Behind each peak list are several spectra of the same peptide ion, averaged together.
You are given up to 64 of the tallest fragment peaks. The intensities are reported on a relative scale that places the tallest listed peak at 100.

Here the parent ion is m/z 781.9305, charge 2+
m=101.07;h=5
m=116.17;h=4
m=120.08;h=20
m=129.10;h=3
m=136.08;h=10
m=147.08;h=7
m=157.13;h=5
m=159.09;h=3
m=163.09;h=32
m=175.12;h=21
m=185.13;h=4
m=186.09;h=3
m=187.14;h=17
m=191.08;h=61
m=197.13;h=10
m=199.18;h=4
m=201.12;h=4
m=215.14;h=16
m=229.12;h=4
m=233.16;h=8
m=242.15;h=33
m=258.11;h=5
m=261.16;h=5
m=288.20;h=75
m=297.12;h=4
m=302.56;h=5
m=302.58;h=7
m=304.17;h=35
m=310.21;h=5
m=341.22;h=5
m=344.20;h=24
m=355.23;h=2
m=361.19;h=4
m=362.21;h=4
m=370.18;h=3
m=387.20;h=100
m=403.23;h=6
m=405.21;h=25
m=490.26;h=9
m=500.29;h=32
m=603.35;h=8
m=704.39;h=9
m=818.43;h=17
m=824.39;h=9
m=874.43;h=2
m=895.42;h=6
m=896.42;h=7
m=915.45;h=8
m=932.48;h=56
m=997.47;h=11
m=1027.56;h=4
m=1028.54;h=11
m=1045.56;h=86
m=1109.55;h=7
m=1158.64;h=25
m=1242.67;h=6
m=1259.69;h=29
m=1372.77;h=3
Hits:
- [Carbamyl]-FITIINNTLSDIR (0.99)
PTMs: carbamylation on the N-terminus
Molecular formula: C69H115N19O22
Theoretical neutral mass: 1561.8464 Da
Backbone bonds with an ion: 12 of 12
Protein's organism: Escherichia coli
Residues whose order the peaks leave open: none
Peak assignments:
175.12,y1+
288.20,y2+
403.23,y3+
490.26,y4+
603.35,y5+
704.39,y6+
818.43,y7+
932.48,y8+
1045.56,y9+
1158.64,y10+
1259.69,y11+
1372.77,y12+
191.08,b1+
304.17,b2+
405.21,b3+
915.45,y8-NH3+
1028.54,y9-NH3+
1242.67,y11-NH3+
387.20,b3-H2O+
500.29,b4-H2O+
163.09,a1+
187.14,internal-IT-CO
197.13,internal-IT-H2O
201.12,internal-LS
215.14,internal-IT
229.12,internal-DI
341.22,internal-IIN
120.08,imm. F

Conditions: Organism(s): Escherichia coli. How were the ions fragmented? By HCD.